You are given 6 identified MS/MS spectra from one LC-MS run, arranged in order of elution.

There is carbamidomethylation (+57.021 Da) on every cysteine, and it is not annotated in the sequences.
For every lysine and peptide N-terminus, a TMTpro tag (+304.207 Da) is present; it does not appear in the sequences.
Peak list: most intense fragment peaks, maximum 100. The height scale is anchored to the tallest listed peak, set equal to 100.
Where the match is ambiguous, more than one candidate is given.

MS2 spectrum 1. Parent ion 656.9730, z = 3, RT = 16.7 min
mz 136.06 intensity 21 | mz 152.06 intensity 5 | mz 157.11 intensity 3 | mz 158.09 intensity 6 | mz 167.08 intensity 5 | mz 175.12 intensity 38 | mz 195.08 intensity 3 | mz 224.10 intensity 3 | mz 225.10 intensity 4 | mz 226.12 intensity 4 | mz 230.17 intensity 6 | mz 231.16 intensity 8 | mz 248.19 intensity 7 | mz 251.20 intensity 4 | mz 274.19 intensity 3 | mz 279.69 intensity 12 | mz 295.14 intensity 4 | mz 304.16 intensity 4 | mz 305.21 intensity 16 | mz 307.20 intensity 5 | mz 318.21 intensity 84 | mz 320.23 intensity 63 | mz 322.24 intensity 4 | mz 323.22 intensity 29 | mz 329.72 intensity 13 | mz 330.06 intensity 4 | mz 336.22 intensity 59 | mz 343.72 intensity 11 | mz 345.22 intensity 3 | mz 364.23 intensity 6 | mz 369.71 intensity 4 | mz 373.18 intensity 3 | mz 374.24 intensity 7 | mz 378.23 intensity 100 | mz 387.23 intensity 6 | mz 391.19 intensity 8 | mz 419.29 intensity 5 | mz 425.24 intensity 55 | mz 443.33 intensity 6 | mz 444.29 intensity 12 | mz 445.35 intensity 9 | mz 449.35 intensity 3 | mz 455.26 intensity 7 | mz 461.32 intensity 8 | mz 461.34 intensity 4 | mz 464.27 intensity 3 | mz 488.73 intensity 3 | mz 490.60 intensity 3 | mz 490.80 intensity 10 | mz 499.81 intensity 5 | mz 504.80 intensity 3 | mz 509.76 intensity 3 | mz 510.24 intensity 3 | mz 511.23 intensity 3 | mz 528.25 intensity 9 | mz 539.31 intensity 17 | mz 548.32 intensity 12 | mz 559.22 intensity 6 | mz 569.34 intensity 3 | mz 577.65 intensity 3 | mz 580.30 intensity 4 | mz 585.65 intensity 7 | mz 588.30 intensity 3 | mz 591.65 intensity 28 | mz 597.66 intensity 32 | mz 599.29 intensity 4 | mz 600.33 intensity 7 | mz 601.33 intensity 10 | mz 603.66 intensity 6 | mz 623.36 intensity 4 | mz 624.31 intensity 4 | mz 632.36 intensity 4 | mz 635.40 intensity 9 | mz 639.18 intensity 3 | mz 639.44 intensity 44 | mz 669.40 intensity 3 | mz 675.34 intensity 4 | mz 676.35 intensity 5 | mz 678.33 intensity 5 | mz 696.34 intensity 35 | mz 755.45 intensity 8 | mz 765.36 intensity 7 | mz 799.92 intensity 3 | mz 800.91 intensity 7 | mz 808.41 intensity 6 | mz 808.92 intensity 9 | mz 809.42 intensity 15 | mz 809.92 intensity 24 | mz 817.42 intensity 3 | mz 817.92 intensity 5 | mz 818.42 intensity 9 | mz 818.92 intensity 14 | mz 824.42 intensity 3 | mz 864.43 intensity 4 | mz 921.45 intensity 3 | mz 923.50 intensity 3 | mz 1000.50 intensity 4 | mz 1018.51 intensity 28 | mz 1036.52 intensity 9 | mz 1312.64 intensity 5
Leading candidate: RPQS[Phospho]PGVS[Phospho]PAHSER
P(correct): 99%
Alternatives: none found
Calculated monoisotopic mass: 1967.8940 Da
Cleavages seen: 9 of 13
From protein: Msx2-interacting protein (Spen, Q62504)
Fragment matches: 175.12 y1; 304.16 y2; 391.19 y3; 528.25 y4; 599.29 y5; 696.34 y6; 461.32 b1; 231.16 b1(2+); 279.69 b2(2+); 343.72 b3(2+); 157.11 y1-18; 158.09 y1-17; 373.18 y3-18; 510.24 y4-18; 511.23 y4-17; 678.33 y6-18; 765.36 y7-98; 864.43 y8-98; 921.45 y9-98; 1018.51 y10-98; 509.76 y10-98(2+); 669.40 b3-17; 755.45 b4-98; 378.23 b4-98(2+); 455.26 b6-98(2+); 504.80 b7-98(2+); 588.30 b8-98(2+); 624.31 precursor-98(3+); 305.21 whole tag

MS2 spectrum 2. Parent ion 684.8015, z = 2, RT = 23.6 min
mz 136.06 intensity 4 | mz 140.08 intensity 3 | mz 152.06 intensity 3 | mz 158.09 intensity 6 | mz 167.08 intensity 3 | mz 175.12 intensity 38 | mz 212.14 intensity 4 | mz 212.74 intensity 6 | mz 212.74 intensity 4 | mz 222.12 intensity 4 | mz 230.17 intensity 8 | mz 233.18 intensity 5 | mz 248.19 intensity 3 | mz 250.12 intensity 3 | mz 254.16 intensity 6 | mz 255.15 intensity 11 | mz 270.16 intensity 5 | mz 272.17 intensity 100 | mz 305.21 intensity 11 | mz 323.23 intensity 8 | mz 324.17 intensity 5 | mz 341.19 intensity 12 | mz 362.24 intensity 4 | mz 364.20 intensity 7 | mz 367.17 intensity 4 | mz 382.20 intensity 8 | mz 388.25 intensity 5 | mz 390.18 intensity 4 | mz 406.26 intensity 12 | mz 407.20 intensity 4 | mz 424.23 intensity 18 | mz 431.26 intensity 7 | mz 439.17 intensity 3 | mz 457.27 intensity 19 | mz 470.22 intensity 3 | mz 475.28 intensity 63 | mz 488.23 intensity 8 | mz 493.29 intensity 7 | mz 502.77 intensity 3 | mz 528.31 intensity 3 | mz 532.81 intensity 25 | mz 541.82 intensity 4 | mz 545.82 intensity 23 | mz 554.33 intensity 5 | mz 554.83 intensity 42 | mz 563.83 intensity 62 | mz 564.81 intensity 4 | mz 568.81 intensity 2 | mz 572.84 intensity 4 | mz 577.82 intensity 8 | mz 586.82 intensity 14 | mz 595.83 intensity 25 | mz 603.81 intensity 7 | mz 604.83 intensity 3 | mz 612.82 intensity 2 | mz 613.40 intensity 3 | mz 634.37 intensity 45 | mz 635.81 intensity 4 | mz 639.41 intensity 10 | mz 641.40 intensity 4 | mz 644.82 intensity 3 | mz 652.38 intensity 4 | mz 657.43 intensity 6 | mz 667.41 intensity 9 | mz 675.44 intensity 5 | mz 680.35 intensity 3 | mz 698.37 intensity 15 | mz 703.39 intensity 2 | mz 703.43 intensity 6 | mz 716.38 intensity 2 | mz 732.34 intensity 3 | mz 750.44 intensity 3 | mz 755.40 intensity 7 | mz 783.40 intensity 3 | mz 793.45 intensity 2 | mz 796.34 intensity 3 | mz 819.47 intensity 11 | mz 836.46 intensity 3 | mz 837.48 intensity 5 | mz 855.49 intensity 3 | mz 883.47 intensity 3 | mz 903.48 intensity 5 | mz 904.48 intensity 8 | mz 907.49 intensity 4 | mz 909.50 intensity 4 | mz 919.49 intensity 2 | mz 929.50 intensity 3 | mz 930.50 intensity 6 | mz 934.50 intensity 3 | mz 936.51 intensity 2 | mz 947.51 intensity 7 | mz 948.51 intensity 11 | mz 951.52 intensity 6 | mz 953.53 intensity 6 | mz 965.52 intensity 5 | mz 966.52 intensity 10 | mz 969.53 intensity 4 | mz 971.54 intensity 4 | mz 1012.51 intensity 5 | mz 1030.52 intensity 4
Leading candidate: TS[Phospho]PIM[Oxidation]S[Phospho]PR
P(correct): 99%
Alternatives: none found
Calculated monoisotopic mass: 1367.5882 Da
Cleavages seen: 6 of 7
From protein: Nuclear factor of activated T-cells, cytoplasmic 2 (Nfatc2, Q60591)
Fragment matches: 175.12 y1; 272.17 y2; 439.17 y3; 796.34 y6; 406.26 b1; 783.40 b4; 158.09 y1-17; 254.16 y2-18; 255.15 y2-17; 341.19 y3-98; 488.23 y4-98; 698.37 y6-98; 732.34 y6-64; 475.28 b2-98; 755.40 a4; 635.81 precursor-98(2+); 305.21 whole tag

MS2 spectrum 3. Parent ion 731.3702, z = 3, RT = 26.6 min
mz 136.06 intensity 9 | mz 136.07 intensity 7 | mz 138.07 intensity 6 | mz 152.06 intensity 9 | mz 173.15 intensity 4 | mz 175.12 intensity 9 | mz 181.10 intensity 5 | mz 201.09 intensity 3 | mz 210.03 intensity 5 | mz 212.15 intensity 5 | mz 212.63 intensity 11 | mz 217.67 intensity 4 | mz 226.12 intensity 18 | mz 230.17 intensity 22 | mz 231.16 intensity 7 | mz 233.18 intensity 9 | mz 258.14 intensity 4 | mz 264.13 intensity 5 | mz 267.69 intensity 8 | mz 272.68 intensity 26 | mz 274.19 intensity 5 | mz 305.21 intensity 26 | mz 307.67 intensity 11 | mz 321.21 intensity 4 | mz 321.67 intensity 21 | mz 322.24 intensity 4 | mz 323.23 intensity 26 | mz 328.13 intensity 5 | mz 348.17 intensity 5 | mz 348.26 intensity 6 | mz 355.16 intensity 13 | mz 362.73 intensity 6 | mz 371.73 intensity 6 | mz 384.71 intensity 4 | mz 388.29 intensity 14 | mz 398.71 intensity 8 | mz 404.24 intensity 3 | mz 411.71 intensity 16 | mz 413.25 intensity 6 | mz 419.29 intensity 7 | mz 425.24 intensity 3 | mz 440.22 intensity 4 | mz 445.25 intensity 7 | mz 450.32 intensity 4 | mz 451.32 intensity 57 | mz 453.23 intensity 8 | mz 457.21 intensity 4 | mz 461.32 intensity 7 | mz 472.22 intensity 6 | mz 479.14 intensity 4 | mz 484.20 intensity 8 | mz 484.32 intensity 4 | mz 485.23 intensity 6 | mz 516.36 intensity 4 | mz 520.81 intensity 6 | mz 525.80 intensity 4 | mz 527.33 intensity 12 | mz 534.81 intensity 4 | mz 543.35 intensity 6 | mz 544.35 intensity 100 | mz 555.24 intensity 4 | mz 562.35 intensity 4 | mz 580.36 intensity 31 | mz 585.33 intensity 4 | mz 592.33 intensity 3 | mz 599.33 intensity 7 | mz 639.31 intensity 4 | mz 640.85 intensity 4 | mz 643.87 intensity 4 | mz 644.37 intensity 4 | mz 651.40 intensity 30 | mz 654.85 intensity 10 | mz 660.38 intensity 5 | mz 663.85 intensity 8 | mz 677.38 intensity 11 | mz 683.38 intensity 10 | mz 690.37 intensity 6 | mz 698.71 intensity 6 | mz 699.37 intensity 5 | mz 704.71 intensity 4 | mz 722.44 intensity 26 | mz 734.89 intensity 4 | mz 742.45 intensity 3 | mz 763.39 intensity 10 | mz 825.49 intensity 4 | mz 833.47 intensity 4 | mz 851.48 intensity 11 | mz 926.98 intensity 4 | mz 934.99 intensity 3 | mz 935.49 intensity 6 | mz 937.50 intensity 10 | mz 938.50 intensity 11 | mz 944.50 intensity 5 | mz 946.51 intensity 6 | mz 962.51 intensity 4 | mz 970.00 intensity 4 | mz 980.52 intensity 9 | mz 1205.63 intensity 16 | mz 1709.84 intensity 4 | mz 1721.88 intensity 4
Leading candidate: RT[Phospho]PTM[Oxidation]PQEEAAEK
P(correct): 99%
Alternatives: none found
Calculated monoisotopic mass: 2191.0841 Da
Cleavages seen: 9 of 12
From protein: Isoform 3 of Cyclin-dependent kinase 12 (Cdk12, Q14AX6-3)
Fragment matches: 451.32 y1; 580.36 y2; 651.40 y3; 722.44 y4; 851.48 y5; 980.52 y6; 1205.63 y8; 461.32 b1; 231.16 b1(2+); 321.67 b2(2+); 562.35 y2-18; 833.47 y5-18; 962.51 y6-18; 544.35 b2-98; 272.68 b2-98(2+); 321.21 b3-98(2+); 742.45 b4-98; 371.73 b4-98(2+); 411.71 b4-18(2+); 445.25 b5-98(2+); 485.23 b5-18(2+); 698.71 precursor-98(3+); 201.09 internal EA; 226.12 internal PQ; 355.16 internal PQE; 484.20 internal PQEE; 555.24 internal PQEEA; 305.21 whole tag

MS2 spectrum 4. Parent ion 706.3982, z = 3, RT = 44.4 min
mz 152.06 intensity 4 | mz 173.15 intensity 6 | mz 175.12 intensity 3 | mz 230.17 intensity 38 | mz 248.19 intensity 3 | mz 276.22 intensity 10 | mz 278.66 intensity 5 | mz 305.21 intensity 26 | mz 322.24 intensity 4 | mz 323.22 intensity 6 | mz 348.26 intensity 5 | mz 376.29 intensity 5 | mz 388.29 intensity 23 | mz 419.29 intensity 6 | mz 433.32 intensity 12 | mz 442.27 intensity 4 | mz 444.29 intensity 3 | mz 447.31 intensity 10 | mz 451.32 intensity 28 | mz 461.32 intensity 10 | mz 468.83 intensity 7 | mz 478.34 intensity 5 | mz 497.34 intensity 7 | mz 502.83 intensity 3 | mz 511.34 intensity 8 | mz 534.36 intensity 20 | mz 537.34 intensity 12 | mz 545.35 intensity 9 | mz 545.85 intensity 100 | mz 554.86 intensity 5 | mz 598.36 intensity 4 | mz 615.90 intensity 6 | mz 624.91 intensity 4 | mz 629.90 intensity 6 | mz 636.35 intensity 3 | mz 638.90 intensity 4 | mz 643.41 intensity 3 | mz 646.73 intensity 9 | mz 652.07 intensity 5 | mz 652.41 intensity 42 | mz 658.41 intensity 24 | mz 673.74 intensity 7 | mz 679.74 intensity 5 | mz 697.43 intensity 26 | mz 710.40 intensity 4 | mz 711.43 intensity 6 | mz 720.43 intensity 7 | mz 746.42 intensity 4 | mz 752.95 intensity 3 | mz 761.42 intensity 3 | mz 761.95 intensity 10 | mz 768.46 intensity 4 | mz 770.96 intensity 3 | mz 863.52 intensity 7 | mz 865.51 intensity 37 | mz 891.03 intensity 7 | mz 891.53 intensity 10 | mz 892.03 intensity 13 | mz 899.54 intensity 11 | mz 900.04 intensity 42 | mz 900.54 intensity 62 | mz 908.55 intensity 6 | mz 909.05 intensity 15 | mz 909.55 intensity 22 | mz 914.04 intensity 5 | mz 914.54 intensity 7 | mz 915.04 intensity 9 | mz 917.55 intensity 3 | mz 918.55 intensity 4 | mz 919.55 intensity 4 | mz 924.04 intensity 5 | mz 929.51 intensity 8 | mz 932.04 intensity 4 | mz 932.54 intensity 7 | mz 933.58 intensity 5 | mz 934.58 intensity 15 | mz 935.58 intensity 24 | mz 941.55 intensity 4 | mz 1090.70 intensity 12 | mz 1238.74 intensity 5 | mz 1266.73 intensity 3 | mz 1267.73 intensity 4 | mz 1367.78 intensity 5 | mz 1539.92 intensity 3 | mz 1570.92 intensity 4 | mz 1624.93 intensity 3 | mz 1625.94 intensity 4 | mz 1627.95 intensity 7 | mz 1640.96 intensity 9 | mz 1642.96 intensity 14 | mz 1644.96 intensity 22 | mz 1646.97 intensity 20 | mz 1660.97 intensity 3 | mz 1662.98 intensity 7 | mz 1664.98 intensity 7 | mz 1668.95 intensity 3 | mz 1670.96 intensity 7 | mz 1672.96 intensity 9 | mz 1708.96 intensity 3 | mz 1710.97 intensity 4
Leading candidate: RKQS[Phospho]PAYM[Oxidation]K
P(correct): 99%
Alternatives: none found
Calculated monoisotopic mass: 2116.1686 Da
Cleavages seen: 7 of 8
From protein: Zinc finger protein Helios (Ikzf2, P81183)
Fragment matches: 451.32 y1; 598.36 y2; 761.42 y3; 929.51 y5; 461.32 b1; 447.31 b2(2+); 511.34 b3(2+); 534.36 y2-64; 768.46 y4-64; 865.51 y5-64; 502.83 b3-17(2+); 1090.70 b4-98; 545.85 b4-98(2+); 629.90 b6-98(2+); 711.43 b7-98(2+); 673.74 precursor-98(3+); 305.21 whole tag

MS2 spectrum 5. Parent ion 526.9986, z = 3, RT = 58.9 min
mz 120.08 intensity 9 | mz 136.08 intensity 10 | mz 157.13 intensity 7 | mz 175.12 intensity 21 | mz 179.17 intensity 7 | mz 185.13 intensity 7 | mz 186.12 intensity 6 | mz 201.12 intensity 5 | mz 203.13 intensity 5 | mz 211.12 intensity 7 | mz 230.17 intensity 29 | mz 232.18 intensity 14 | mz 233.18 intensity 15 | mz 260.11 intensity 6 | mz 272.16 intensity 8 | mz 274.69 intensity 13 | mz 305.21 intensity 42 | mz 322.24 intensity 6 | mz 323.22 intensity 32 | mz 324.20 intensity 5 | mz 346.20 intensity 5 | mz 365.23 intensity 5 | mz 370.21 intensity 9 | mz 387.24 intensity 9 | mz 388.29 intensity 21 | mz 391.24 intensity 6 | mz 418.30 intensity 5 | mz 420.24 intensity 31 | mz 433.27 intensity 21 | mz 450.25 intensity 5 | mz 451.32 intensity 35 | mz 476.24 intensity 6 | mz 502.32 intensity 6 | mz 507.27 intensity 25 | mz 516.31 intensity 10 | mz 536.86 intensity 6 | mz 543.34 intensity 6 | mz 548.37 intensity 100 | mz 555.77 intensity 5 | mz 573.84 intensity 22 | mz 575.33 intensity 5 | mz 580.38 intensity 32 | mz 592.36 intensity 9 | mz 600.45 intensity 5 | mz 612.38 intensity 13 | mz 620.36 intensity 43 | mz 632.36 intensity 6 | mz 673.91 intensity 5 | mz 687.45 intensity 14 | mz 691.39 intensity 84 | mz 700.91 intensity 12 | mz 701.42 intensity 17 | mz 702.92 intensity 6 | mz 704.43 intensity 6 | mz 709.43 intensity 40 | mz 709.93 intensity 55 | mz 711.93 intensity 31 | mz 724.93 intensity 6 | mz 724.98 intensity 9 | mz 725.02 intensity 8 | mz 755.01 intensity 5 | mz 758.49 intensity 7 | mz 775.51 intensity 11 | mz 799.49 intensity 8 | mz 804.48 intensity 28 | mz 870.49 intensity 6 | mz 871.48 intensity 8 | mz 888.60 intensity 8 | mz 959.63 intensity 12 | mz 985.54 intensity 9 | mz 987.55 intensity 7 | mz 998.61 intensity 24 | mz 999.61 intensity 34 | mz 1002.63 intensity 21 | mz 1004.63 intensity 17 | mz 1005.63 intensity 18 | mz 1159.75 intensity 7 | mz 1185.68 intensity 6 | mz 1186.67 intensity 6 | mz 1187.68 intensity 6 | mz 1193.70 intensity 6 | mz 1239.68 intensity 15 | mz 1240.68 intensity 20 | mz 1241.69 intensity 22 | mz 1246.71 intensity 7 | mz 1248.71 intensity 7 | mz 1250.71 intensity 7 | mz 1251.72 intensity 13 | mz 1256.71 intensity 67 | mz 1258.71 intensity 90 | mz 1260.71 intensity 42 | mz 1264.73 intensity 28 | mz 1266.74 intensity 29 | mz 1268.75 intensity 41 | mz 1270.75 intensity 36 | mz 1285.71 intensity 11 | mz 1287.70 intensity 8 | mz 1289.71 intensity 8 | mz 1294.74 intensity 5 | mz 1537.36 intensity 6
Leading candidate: DSLALARPK
P(correct): 99%
Alternatives: none found
Calculated monoisotopic mass: 1577.9750 Da
Cleavages seen: 7 of 8
From protein: Sortilin-related receptor (Sorl1, O88307)
Fragment matches: 451.32 y1; 548.37 y2; 274.69 y2(2+); 775.51 y4; 888.60 y5; 959.63 y6; 536.86 y7(2+); 1159.75 y8; 580.38 y8(2+); 420.24 b1; 507.27 b2; 620.36 b3; 691.39 b4; 804.48 b5; 516.31 b7(2+); 687.45 y3-17; 758.49 y4-17; 592.36 a3; 272.16 internal SLA; 305.21 whole tag

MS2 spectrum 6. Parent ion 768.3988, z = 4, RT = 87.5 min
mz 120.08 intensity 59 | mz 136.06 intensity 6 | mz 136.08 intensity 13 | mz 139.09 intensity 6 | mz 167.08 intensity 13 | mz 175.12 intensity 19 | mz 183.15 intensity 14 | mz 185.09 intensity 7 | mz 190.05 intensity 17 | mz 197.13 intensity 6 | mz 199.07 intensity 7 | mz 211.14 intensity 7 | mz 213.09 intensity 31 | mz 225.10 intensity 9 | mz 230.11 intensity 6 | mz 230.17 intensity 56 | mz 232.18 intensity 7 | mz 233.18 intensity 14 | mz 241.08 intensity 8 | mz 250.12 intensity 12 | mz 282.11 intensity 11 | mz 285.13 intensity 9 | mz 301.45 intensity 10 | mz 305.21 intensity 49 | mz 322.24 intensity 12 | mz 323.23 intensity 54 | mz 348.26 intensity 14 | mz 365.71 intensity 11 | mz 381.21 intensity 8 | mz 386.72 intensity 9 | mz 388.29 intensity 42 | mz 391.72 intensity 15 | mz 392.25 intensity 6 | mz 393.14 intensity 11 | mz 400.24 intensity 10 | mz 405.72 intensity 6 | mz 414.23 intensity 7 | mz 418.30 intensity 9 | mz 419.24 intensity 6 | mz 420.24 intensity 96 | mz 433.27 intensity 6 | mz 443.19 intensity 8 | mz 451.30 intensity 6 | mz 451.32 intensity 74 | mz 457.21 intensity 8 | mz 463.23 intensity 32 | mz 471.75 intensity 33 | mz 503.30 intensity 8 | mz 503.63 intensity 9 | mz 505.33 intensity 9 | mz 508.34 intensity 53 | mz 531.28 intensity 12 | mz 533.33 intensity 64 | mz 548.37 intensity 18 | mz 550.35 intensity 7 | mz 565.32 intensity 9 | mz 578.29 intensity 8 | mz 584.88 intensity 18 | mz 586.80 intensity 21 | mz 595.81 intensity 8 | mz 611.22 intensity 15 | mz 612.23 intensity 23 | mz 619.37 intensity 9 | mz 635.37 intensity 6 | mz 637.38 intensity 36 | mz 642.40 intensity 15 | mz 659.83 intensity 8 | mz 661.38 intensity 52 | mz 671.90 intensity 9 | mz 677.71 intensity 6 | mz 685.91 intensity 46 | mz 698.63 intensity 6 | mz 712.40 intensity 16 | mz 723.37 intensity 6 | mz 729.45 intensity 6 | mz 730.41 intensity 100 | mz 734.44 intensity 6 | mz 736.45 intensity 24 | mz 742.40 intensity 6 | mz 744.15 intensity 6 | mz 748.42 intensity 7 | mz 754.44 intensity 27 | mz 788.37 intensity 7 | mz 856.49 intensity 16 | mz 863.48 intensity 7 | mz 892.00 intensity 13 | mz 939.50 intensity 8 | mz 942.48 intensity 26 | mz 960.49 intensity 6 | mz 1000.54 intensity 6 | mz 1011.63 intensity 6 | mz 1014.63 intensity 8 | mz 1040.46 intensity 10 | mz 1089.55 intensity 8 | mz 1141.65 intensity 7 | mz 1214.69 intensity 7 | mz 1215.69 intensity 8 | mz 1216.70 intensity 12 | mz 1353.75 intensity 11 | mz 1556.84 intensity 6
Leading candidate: DLQS[Phospho]PDFTAGFHSDKVEGK
P(correct): 99%
Alternatives: none found
Calculated monoisotopic mass: 3069.5630 Da
Cleavages seen: 14 of 18
From protein: Inhibitor of Bruton tyrosine kinase (Ibtk, Q6ZPR6)
Fragment matches: 451.32 y1; 508.34 y2; 637.38 y3; 736.45 y4; 584.88 y5(2+); 642.40 y6(2+); 685.91 y7(2+); 754.44 y8(2+); 503.30 y8(3+); 856.49 y10(2+); 892.00 y11(2+); 677.71 y13(3+); 420.24 b1; 533.33 b2; 661.38 b3; 1040.46 b6; 619.37 y3-18; 730.41 b4-98; 942.48 b6-98; 1089.55 b7-98; 392.25 a1; 505.33 a2; 185.09 internal PD-28; 213.09 internal PD; 225.10 internal HS; 230.11 internal TAG; 285.13 internal FH; 635.37 internal SDK; 734.44 internal SDKV; 120.08 imm. F; 305.21 whole tag; 503.63 y8(3+) 13C

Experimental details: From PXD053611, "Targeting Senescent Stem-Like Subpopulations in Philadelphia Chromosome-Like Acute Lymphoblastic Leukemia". Source species: Mus musculus. The study looks for mechanisms of therapeutic escape in CRLF2-rearranged Ph-like acute lymphoblastic leukemia patient-derived xenografts treated in vivo with the JAK inhibitor ruxolitinib. Leukemia cells harvested at five treatment timepoints from two xenograft models were combined in one TMT16 phosphoproteomics pool. The pool was fractionated, and each run is one fraction. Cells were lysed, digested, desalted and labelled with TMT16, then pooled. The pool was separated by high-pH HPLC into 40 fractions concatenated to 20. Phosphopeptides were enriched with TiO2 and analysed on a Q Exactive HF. The proteins had been digested by trypsin. Spectra from Q Exactive HF, fragmentation method HCD.